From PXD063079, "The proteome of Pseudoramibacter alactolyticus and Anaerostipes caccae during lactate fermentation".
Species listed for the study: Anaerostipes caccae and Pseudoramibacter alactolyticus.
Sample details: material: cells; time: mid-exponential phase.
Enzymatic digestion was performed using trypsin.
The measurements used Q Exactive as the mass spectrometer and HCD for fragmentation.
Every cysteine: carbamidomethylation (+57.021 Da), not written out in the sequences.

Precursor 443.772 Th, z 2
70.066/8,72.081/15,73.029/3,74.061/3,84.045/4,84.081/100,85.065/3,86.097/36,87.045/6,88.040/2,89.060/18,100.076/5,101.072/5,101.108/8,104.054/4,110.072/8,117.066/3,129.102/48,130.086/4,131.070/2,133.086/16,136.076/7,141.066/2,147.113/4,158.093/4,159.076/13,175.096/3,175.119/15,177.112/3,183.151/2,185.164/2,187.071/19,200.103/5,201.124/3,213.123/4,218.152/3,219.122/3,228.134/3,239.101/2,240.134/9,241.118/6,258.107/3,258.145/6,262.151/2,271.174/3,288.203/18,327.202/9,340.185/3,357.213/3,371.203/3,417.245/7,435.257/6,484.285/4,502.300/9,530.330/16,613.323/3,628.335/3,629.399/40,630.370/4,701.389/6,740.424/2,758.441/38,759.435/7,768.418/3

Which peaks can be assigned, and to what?
m/z 175.119: y1
m/z 288.203: y2
m/z 417.245: y3
m/z 530.330: y4
m/z 629.399: y5
m/z 758.441: y6
m/z 258.145: b2
m/z 357.213: b3
m/z 158.093: y1-17
m/z 271.174: y2-17
m/z 740.424: y6-18
m/z 240.134: b2-18
m/z 241.118: b2-17
m/z 340.185: b3-17
m/z 101.108: a1
m/z 435.257: p-17^2
m/z 72.081: immonium V
m/z 84.045: immonium E-18
m/z 84.081: immonium K-17
m/z 86.097: immonium L/I

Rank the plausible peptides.
KEVLELR (99%)